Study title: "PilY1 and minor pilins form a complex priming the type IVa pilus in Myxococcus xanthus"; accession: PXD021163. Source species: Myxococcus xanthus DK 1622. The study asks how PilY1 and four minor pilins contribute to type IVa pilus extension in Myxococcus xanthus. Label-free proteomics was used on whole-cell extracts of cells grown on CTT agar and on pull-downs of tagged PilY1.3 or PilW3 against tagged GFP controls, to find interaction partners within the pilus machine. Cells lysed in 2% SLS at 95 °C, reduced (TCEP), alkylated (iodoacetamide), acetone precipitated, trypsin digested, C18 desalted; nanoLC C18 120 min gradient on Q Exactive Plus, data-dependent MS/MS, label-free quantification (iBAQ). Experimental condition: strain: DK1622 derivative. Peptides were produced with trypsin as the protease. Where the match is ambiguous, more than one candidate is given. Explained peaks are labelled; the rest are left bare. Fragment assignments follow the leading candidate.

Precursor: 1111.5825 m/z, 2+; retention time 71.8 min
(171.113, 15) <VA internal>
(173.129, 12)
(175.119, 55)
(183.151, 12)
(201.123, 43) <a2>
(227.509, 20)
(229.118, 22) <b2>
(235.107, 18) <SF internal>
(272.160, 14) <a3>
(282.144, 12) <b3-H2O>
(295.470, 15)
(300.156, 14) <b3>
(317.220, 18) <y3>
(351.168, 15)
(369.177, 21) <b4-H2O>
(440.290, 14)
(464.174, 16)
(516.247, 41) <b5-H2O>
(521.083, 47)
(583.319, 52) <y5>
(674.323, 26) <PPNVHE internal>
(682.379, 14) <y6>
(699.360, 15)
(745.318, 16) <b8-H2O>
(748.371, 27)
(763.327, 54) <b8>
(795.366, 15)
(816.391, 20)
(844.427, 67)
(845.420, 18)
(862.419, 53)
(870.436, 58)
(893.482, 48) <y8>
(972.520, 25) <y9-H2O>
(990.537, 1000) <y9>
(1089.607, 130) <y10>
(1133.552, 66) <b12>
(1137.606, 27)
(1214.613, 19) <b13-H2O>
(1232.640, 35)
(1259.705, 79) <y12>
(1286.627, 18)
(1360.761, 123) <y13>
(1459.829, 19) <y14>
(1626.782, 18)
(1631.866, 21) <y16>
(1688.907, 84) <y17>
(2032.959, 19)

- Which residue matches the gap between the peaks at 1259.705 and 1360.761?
  The observed gap, 101.056, agrees with the residue mass of threonine (T), 101.048.

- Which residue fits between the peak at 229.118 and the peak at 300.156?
  Peak-to-peak difference 71.038; matches alanine (A), residue mass 71.037.

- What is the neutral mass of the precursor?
  The value is 2221.150 Da, the product of (m/z − 1.00728) and 2.

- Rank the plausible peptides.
  EVASFGGDVTGLVPPNVHEGLK
ID confidence: fairly high, 90%

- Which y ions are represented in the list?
  y3, y5, y6, y8, y9, y10, y12, y13, y14, y16 and y17.